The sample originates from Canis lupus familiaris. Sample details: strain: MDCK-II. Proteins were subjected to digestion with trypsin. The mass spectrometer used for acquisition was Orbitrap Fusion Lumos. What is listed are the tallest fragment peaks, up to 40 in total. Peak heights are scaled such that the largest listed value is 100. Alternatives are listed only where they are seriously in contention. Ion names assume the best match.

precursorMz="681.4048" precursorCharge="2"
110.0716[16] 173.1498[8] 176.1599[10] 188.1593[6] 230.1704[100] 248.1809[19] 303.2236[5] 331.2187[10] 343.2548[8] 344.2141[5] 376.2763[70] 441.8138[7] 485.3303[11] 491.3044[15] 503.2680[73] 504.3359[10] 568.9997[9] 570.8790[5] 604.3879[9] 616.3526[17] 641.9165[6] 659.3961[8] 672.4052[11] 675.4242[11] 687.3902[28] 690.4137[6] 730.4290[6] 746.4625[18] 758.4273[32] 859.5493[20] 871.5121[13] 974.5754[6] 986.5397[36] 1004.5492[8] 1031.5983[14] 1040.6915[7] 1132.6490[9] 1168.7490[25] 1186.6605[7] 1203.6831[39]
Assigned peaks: 376.2763 -> y1, 491.3044 -> y2, 604.3879 -> y3, 675.4242 -> y4, 746.4625 -> y5, 859.5493 -> y6, 974.5754 -> y7, 1031.5983 -> y8, 331.2187 -> b1, 503.2680 -> b3, 616.3526 -> b4, 687.3902 -> b5, 758.4273 -> b6, 871.5121 -> b7, 986.5397 -> b8, 303.2236 -> a1, 659.3961 -> a5, 730.4290 -> a6, 672.4052 -> prec-H2O^2, 230.1704 -> intact tag
Peptide matches:
- [TMT6plex]-TGDIAAIDK[TMT6plex]: almost certain
Modified residues: a TMT 6/10/11-plex tag on the N-terminus and a TMT 6/10/11-plex tag on K9; Formula: C54[13C]8H106N12[15N]2O19; Precursor mass error: -1.3 ppm; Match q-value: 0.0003; Stretches of unproven order: none